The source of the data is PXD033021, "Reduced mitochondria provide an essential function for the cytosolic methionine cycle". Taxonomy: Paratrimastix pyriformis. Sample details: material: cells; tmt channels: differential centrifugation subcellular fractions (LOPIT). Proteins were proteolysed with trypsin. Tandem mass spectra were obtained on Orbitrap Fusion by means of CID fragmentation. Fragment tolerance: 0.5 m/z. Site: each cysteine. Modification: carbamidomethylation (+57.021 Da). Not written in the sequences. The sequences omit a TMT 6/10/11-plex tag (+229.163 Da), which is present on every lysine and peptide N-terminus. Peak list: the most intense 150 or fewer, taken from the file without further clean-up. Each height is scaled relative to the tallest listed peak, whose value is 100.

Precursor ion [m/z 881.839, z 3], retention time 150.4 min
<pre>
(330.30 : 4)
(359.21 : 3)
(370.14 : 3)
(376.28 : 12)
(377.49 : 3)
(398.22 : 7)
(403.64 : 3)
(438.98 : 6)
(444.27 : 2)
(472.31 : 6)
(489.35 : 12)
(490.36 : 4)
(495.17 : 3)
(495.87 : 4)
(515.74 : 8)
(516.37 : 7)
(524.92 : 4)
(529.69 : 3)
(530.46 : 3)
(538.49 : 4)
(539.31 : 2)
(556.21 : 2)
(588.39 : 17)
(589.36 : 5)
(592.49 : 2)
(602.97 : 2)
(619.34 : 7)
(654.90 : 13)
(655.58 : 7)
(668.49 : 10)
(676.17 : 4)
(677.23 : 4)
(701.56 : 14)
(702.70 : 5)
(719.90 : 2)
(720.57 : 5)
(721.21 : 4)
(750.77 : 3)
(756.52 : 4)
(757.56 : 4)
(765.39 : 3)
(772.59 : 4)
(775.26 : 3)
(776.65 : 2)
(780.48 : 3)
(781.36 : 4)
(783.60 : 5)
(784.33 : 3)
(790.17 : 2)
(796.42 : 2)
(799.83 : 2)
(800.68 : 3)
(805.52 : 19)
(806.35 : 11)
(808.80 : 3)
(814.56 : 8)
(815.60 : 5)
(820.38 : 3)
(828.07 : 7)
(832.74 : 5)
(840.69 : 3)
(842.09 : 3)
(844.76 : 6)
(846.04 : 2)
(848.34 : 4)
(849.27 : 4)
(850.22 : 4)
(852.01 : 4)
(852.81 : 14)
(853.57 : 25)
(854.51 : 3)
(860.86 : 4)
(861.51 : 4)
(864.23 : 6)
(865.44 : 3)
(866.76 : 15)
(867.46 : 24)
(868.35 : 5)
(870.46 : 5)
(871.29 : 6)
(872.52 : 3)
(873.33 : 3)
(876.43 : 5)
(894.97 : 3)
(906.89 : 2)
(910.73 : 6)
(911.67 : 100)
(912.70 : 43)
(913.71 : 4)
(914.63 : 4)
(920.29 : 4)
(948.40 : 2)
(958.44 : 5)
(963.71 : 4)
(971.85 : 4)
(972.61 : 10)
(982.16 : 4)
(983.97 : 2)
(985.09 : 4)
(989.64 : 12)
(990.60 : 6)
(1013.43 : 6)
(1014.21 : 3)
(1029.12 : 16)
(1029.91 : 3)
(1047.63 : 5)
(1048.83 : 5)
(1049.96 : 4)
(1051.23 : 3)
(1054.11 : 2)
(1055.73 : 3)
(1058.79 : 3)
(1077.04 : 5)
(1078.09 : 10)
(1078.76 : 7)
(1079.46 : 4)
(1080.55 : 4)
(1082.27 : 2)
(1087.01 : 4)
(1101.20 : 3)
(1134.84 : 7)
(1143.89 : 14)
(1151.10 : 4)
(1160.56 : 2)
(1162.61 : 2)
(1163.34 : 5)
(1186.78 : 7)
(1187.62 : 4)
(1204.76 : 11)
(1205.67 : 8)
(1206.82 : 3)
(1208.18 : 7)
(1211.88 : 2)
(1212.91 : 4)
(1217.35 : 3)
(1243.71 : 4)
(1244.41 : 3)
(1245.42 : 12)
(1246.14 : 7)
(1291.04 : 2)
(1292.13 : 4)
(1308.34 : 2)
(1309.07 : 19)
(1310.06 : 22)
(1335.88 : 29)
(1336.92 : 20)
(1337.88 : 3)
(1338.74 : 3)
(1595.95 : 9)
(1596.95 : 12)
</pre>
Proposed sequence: ELFGEAISQMPYHPLLVLK
Estimated confidence: 0.99
Mods: only the fixed ones
Formula: C119[13C]8H201N25[15N]2O31S
Share of listed intensity explained: 43%
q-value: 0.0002
Observed mass: 2642.495 Da
Fragment assignments: {"911.67": "y6+", "912.70": "y6+ 13C", "1335.88": "b10+", "1336.92": "b10+ 13C", "1309.07": "y9+", "805.52": "b5+", "588.39": "y3+", "866.76": "b13++", "701.56": "y4+", "654.90": "y9++", "989.64": "b7+", "376.28": "y1+", "489.35": "y2+", "1204.76": "b9+", "806.35": "b5+ 13C", "1078.09": "b17++", "668.49": "b10++", "1595.95": "b12+", "814.56": "y5+", "1205.67": "b9+ 13C", "619.34": "b3+", "990.60": "b7+ 13C", "1048.83": "y7+", "589.36": "y3+ 13C", "876.43": "b6+", "702.70": "y4+ 13C", "815.60": "y5+ 13C", "1049.96": "y7+ 13C", "490.36": "y2+ 13C", "1211.88": "y8+"}